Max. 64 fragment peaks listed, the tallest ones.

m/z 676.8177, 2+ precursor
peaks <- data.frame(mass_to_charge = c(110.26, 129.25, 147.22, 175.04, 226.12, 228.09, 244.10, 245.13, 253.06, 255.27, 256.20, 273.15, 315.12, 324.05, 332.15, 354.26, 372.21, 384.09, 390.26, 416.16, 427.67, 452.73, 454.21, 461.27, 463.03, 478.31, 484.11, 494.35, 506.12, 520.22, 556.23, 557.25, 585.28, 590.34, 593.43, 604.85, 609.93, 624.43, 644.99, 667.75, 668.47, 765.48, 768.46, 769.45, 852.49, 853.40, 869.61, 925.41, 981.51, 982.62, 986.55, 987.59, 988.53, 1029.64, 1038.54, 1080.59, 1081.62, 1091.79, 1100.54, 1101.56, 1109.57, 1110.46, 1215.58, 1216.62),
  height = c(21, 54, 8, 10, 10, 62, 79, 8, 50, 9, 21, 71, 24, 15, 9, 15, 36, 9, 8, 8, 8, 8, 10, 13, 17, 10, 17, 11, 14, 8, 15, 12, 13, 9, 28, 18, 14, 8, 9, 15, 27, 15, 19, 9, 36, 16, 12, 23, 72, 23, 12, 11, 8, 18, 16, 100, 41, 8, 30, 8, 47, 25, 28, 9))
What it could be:
1. HDAC(+57.02)TPDGALAPK	99%
Modified residues: carbamidomethylation on C4
Monoisotopic mass: 1351.6190 Da
Precursor error: +1.3 ppm
Explained intensity: 39%
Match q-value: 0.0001
Measured neutral mass: 1351.621 Da
Stretches of unproven order: P6-D7, G8-A9
Fragment ions:
- y(1)-H2O, 129.25
- y(1), 147.22
- y(2)-H2O, 226.12
- y(2), 244.10
- b(2), 253.06
- y(3), 315.12
- b(3), 324.05
- b(4), 484.11
- y(6), 556.23
- b(5), 585.28
- p-H2O++, 667.75
- y(8), 768.46
- y(8) isotope, 769.45
- y(9), 869.61
- b(9), 925.41
- y(10), 1029.64
- b(10), 1038.54
- y(11), 1100.54
- y(11) isotope, 1101.56
- b(11), 1109.57
- b(11) isotope, 1110.46
- y(12), 1215.58
- y(12) isotope, 1216.62

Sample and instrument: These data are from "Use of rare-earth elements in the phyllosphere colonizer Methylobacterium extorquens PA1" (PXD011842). Source species: Methylorubrum extorquens PA1. Conditions of this sample: strain: PA1; material: bacterial cells. Digestion of the proteins employed trypsin. Acquisition details: instrument Orbitrap Fusion, fragmentation HCD. Fragment m/z values are accurate only to about 0.5.